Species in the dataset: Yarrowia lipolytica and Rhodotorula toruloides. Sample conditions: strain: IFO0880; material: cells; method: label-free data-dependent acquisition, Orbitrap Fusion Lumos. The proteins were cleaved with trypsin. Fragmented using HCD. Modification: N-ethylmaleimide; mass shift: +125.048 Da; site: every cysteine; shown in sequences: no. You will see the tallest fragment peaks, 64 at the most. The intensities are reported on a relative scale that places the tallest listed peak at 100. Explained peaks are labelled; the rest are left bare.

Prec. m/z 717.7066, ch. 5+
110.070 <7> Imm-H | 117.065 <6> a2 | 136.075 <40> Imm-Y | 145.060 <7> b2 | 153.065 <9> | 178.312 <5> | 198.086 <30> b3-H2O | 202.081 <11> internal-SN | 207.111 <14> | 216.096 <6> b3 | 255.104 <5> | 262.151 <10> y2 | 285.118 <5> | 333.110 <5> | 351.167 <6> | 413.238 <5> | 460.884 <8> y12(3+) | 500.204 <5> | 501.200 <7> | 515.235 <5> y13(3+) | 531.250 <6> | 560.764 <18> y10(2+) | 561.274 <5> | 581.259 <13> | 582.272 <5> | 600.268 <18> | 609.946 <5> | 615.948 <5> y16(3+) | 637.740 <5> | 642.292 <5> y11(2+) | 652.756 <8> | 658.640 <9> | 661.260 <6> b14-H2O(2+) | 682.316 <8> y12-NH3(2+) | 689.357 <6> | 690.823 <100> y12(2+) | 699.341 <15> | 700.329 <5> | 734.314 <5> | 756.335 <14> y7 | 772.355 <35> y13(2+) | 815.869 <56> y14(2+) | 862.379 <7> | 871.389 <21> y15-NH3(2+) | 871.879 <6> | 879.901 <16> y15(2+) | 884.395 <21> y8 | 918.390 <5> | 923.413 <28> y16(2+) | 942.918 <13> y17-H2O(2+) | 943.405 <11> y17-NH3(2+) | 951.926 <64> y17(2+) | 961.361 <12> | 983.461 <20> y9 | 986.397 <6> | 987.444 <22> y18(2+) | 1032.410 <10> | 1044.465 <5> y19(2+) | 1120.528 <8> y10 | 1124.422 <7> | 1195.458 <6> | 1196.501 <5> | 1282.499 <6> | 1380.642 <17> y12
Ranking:
* GSAYDSAYHSGDGAASNAGSQSYPYHVQGHGNESR [probable, 90%]
Formula: C149H210N48O57; Calculated monoisotopic mass: 3583.5009 Da; Share of listed intensity explained: 72%; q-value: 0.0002